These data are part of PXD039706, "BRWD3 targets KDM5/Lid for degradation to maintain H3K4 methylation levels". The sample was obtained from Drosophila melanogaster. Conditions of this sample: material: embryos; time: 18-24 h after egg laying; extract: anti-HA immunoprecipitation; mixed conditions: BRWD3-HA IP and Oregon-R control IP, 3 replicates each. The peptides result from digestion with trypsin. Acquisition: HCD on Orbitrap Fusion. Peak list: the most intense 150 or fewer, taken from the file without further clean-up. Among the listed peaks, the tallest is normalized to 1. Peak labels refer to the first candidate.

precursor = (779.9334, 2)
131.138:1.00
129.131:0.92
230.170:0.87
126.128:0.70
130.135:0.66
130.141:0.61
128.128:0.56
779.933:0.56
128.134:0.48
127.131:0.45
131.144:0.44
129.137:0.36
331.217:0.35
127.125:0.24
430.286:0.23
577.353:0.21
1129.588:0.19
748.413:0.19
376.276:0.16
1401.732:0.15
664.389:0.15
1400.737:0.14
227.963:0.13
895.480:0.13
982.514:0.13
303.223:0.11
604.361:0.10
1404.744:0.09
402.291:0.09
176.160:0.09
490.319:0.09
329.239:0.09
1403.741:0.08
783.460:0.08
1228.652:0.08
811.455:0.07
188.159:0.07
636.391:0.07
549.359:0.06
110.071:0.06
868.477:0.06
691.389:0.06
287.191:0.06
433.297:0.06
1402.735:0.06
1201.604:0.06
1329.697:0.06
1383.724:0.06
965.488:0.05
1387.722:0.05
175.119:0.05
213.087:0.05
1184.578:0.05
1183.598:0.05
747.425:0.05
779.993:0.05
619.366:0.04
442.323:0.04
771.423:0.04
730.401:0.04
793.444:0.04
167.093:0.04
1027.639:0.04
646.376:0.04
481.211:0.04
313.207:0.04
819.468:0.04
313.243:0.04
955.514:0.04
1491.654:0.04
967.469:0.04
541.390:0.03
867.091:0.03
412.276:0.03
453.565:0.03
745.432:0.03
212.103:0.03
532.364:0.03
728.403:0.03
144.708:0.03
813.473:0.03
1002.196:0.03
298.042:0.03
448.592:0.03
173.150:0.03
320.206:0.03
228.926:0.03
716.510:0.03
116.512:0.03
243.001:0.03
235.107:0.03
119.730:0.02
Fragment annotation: 376.276 -> y1; 490.319 -> y2; 604.361 -> y3; 691.389 -> y4; 748.413 -> y5; 895.480 -> y6; 982.514 -> y7; 1129.588 -> y8; 1228.652 -> y9; 331.217 -> b1; 430.286 -> b2; 577.353 -> b3; 664.389 -> b4; 811.455 -> b5; 868.477 -> b6; 955.514 -> b7; 1183.598 -> b9; 730.401 -> y5-H2O; 965.488 -> y7-NH3; 412.276 -> b2-H2O; 646.376 -> b4-H2O; 793.444 -> b5-H2O; 303.223 -> a1; 402.291 -> a2; 549.359 -> a3; 636.391 -> a4; 783.460 -> a5; 771.423 -> prec-NH3²⁺; 779.933 -> prec²⁺; 235.107 -> int. FS; 230.170 -> intact tag; 126.128 -> reporter ion; 127.125 -> reporter ion; 127.131 -> reporter ion; 128.128 -> reporter ion; 128.134 -> reporter ion; 129.131 -> reporter ion; 129.137 -> reporter ion; 130.135 -> reporter ion; 130.141 -> reporter ion; 131.138 -> reporter ion; 131.144 -> reporter ion
Call: [TMT6plex]-TVFSFGSNNK[TMT6plex], secure, 99%
Calculated monoisotopic mass: 1557.8557 Da; Matched intensity: 81%; Bond coverage: 9 of 9; Residues the ladder does not order: none